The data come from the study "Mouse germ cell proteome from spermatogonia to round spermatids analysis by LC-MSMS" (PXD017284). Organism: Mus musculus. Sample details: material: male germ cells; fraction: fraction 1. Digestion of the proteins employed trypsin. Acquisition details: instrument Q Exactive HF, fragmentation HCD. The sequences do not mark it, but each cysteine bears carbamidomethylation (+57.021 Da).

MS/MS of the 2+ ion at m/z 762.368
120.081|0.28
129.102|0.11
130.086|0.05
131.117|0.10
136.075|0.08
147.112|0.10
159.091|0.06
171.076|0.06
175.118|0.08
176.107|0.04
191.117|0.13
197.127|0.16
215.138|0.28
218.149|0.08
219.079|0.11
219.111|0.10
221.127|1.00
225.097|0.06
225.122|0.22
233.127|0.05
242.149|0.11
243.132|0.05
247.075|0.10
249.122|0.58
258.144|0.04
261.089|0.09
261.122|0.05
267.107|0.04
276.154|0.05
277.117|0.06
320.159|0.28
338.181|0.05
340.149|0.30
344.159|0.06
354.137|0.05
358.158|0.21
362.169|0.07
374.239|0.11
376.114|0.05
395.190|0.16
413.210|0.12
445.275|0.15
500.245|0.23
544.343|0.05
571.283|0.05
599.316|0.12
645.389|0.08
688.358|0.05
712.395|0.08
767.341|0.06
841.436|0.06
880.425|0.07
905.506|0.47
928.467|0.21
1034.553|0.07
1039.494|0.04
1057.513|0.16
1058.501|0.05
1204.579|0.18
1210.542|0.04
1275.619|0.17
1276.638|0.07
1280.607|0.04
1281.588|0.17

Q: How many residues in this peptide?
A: Its length is 13 residues.

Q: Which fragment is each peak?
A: 120.081 Imm-F, 129.102 y1-18, 130.086 y1-17, 147.112 y1, 191.117 internal FA-28, 215.138 internal EL-28, 219.111 internal FA, 221.127 a2, 225.097 internal SH, 225.122 internal EL-18, 243.132 internal EL, 249.122 b2, 258.144 y2-18, 267.107 internal HE, 276.154 y2, 277.117 internal FE, 320.159 b3, 354.137 internal SHE, 413.210 y3, 500.245 y4, 599.316 y5, 712.395 y6, 841.436 y7, 928.467 y8, 1039.494 y9-18, 1057.513 y9, 1204.579 y10, 1275.619 y11

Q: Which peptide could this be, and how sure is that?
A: TFAFESELVSHEK (confidence 99%)

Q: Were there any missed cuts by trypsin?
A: None present.

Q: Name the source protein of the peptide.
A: Zinc finger protein 597 (Zfp597, E9Q6S0), residues 372 to 384.